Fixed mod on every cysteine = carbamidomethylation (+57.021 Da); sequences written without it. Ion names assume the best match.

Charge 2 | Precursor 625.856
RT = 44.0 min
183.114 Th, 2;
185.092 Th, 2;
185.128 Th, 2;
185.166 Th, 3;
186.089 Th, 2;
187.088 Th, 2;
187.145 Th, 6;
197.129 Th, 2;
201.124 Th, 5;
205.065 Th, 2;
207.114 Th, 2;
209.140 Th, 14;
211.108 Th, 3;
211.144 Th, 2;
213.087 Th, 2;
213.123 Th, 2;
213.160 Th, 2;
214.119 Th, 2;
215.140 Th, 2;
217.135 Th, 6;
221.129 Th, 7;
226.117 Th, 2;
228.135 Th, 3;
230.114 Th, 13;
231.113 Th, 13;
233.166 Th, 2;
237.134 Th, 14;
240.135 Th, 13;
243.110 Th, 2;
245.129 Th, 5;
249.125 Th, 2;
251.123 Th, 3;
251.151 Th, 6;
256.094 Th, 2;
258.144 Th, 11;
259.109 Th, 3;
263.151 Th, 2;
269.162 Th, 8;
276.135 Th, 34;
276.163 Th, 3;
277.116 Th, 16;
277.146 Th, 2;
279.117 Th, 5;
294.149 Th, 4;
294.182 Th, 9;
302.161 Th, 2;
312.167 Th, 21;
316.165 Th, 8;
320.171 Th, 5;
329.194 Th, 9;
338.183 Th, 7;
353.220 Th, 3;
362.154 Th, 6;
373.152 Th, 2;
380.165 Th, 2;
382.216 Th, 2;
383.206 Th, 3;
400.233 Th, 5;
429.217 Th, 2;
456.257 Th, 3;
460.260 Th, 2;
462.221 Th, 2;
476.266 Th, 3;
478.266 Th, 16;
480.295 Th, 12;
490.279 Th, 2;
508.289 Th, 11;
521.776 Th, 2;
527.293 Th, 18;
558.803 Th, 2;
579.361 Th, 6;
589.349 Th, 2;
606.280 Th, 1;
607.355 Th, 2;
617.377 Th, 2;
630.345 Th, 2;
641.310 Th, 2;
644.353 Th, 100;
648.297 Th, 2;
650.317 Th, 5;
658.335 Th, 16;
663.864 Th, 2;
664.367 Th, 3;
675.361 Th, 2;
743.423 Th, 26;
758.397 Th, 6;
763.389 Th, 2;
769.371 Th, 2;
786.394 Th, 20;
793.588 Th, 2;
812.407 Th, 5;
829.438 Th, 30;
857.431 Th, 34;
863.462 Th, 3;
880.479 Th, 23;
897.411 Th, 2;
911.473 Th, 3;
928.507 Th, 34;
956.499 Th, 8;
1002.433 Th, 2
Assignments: y3+ +PGR 329.194, y4+ +A 400.233, y6+ +PF 644.353, y7+ +V 743.423, y8+ +H 880.479, b3+ +GLS 258.144, b5+ +IH 508.289, b6+ +V 607.355, y3-NH3+ 312.167, y4-NH3+ 383.206, y8-NH3+ 863.462, b3-H2O+ 240.135, b4-H2O+ 353.220, b5-H2O+ 490.279, b6-H2O+ 589.349, a5+ 480.295, a6+ 579.361, int(APG) 226.117, int(PFA) 316.165, int(SIH-H2O) 320.171, int(SIH) 338.183
Candidate sequences:
1. GLSIHVPFAPGR, 99%
Matched intensity: 37%
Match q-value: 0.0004
Observed mass: 1249.697 Da
Peptide ends: one end was not made by the enzyme

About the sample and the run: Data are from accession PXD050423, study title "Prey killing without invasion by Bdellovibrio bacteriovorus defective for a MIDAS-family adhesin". Experimental condition: organism: Escherichia coli prey with Bdellovibrio bacteriovorus predator; strain: B. bacteriovorus HD100 Δbd0875 on E. coli S17-1; material: empty bdelloplasts enriched by Percoll gradient; genotype: predator deletion of bd0875 (MIDAS adhesin). Digestion of the proteins employed trypsin. Fragmentation was carried out by HCD, with Q Exactive as the instrument.